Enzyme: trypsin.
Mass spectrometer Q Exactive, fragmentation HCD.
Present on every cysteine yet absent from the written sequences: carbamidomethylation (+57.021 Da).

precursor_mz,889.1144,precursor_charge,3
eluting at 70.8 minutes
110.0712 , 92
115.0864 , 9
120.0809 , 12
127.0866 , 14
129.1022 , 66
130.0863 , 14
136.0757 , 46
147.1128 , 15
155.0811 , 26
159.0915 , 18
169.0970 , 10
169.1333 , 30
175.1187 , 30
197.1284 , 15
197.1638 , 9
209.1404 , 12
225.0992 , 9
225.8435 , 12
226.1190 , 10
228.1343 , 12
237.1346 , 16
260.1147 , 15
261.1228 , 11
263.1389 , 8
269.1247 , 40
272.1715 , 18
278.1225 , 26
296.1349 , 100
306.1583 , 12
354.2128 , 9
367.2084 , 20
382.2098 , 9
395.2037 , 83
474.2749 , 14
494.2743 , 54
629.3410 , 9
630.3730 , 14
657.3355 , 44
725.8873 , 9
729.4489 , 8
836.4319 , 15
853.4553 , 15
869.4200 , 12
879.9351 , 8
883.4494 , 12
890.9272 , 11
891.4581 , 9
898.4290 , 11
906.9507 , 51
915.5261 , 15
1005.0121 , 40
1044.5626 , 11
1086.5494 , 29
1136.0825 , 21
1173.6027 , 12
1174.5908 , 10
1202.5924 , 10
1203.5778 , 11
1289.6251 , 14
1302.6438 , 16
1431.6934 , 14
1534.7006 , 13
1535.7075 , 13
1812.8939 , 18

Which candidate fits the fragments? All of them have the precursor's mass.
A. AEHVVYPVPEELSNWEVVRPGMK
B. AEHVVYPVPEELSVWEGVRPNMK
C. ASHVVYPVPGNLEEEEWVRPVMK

C; ASHVVYPVPGNLEEEEWVRPVMK.

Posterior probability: 0.99
Peaks accounted for: {"Imm-H": 110.0712, "int(PG-CO)": 127.0866, "y1-H2O": 129.1022, "y1-NH3": 130.0863, "Imm-Y": 136.0757, "y1": 147.1128, "int(PG)": 155.0811, "Imm-W": 159.0915, "int(PV-CO)": 169.1333, "int(PV)": 197.1284, "int(HV-CO)": 209.1404, "int(SH)": 225.0992, "int(NL)": 228.1343, "int(HV)": 237.1346, "int(YP)": 261.1228, "int(VY)": 263.1389, "int(PGN)": 269.1247, "b3-H2O": 278.1225, "b3": 296.1349, "a4": 367.2084, "int(PGNL)": 382.2098, "b4": 395.2037, "y4": 474.2749, "b5": 494.2743, "a6": 629.3410, "y5": 630.3730, "b6": 657.3355, "y6": 729.4489, "y21^3+": 836.4319, "b8": 853.4553, "p-NH3^3+": 883.4494, "y15-NH3^2+": 898.4290, "y15^2+": 906.9507, "y7": 915.5261, "y17^2+": 1005.0121, "y8": 1044.5626, "y18^2+": 1086.5494, "y19^2+": 1136.0825, "y9": 1173.6027, "y10": 1302.6438, "y11": 1431.6934, "y15": 1812.8939}